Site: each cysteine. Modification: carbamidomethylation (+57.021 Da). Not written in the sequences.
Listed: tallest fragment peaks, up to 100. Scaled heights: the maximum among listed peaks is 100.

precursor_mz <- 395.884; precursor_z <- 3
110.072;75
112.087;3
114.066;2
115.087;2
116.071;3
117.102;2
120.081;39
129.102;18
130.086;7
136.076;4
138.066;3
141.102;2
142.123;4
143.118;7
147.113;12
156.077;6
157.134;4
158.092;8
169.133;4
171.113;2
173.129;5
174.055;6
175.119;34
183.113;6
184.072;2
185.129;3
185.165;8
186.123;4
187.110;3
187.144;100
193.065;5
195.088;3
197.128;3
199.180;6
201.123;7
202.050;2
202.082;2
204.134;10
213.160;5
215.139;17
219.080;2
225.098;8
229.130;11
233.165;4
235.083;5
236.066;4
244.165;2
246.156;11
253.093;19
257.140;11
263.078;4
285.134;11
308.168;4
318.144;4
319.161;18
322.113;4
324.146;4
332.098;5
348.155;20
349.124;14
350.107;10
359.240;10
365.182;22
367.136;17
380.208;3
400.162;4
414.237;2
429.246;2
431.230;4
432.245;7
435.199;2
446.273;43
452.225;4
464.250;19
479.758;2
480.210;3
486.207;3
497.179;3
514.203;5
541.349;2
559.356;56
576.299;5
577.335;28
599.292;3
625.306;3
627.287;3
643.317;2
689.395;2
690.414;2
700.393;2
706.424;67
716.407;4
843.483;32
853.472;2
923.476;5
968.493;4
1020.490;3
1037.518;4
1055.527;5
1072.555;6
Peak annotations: 110.072 is imm. H | 112.087 is imm. R-NH3 | 120.081 is imm. F | 157.134 is int. LA-CO | 158.092 is y_1-NH3+ | 173.129 is int. LS-CO | 175.119 is y_1+ | 183.113 is int. LS-H2O | 185.129 is int. LA | 201.123 is int. LS | 225.098 is int. DH-CO | 229.130 is y_2-NH3+ | 246.156 is y_2+ | 253.093 is int. DH | 257.140 is int. HF-CO | 285.134 is int. HF | 359.240 is y_3+ | 367.136 is int. NDH | 400.162 is int. DHF | 429.246 is y_4-NH3+ | 446.273 is y_4+ | 479.758 is y_8++ | 514.203 is int. NDHF | 541.349 is y_5-H2O+ | 559.356 is y_5+ | 599.292 is a_5+ | 627.287 is b_5+ | 689.395 is y_6-NH3+ | 706.424 is y_6+ | 843.483 is y_7+ | 1055.527 is y_9-NH3+ | 1072.555 is y_9+
Match: INDHFLSLAR - 0.99
Modifications: none; Calculated mass: 1184.6302 Da; Share of listed intensity explained: 51%; Backbone bonds with an ion: 9 of 9; Order taken from the database: none

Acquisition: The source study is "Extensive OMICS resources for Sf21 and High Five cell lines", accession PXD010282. Species listed for the study: Spodoptera frugiperda and Trichoplusia ni. Sample details: strain: Sf21; material: cells; extract: tryptic peptides, high pH reversed-phase prefractionated; method: MaxQuant Andromeda peak list, HCD FTMS. enzyme=trypsin. Peaks come from MaxQuant's processed lists, in which most multiply charged fragments are given as 1+.